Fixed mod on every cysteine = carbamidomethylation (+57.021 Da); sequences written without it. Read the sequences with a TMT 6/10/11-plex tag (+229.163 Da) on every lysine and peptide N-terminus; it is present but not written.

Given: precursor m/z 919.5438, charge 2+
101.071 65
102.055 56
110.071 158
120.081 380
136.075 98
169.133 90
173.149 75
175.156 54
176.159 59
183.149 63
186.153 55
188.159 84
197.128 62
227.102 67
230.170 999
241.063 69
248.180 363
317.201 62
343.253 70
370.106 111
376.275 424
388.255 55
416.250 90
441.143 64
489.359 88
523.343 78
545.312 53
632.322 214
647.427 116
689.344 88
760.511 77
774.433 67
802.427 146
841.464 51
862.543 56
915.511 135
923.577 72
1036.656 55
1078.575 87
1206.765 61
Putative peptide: WTDGLLYLGTIK
Conf.: confident
Other candidates: -
Modified residues: only the fixed ones
Chemical formula: C82[13C]8H142N16[15N]2O22
Calculated monoisotopic mass: 1837.0755 Da
Precursor mass error: -1.3 ppm
Backbone bonds with an ion: 9 of 11
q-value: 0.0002
Taxon: Mus musculus
Observed mass: 1837.073 Da
Order taken from the database: T2-D3, G9-T10
Assigned peaks: [(230.170, "tag ion"), (376.275, "y1"), (632.322, "b3"), (802.427, "b5"), (915.511, "b6"), (647.427, "y4"), (136.075, "imm. Y"), (416.250, "b1"), (689.344, "b4"), (489.359, "y2"), (1078.575, "b7"), (760.511, "y5"), (923.577, "y6"), (774.433, "a5"), (1206.765, "y9"), (388.255, "a1"), (1036.656, "y7")]

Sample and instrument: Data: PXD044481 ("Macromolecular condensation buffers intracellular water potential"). The sample originates from Mus musculus. Sample details: material: primary lung fibroblasts; tmt channels: control, hypoosmotic, hyperosmotic, low temperature, high temperature (duplicates) mixed in one run. Cleaved with trypsin. The spectra come from Q Exactive, and fragmentation was by HCD.